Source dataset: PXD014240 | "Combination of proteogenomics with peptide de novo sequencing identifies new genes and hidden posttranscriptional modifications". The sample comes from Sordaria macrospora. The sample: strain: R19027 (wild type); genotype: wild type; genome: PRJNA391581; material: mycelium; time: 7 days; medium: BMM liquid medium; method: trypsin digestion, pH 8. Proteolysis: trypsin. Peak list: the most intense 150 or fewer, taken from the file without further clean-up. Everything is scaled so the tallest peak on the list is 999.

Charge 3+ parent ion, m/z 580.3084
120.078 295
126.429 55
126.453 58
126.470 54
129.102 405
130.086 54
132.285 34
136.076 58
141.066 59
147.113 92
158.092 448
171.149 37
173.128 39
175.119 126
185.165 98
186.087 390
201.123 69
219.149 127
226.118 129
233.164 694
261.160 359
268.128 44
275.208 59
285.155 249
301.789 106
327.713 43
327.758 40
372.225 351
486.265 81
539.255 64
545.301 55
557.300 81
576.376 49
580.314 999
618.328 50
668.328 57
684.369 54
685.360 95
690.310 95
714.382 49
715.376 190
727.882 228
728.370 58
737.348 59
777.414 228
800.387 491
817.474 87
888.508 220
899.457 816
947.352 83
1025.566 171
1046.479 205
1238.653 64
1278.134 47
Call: NAVSEAAAHAVEASGVKK
Certainty: 0.90
Mods: none | Elemental formula: C73H123N23O26 | Cleavages seen: 8 of 17 | From protein: tyrosinase (SMACR_01459, A0A8S8ZTB1) | Position in protein: 511-528 | Stretches of unproven order: N1-A2, E5-A8, V11-V16
Marked peaks: a2 (158.092); y1-H2O (129.102); b2 (186.087); internal-SGVK (372.225); b3 (285.155); y16++ (777.414); y15++ (727.882); y9 (888.508); y10 (1025.566); y1 (147.113); y8 (817.474); y2 (275.208); y1-NH3 (130.086); y14++ (684.369); b3-NH3 (268.128)